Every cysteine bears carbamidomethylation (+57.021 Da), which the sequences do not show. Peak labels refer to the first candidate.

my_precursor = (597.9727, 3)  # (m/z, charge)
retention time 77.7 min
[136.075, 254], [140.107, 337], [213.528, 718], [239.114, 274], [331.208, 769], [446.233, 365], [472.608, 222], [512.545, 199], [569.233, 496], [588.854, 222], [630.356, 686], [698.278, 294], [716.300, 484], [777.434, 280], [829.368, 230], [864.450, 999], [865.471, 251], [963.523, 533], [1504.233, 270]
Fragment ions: 331.208 -> y3; 446.233 -> y4; 630.356 -> y5; 777.434 -> y6; 864.450 -> y7; 963.523 -> y8; 239.114 -> b2; 569.233 -> b5; 716.300 -> b6; 829.368 -> b7; 698.278 -> b6-H2O
Possible sequences:
  THSDQFLVSFK[+56.0262]DVGR (confidence 90%)
PTMs: propionylation on K11
Share of listed intensity explained: 69%
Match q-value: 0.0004
Taxon: Mus musculus
Measured neutral mass: 1790.896 Da
Stretches of unproven order: T1-H2, S3-Q5, V13-R15

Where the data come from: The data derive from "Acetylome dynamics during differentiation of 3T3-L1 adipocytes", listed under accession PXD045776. The analysed material came from Mus musculus. Digestion protease: trypsin. Analysis was carried out on Q Exactive HF.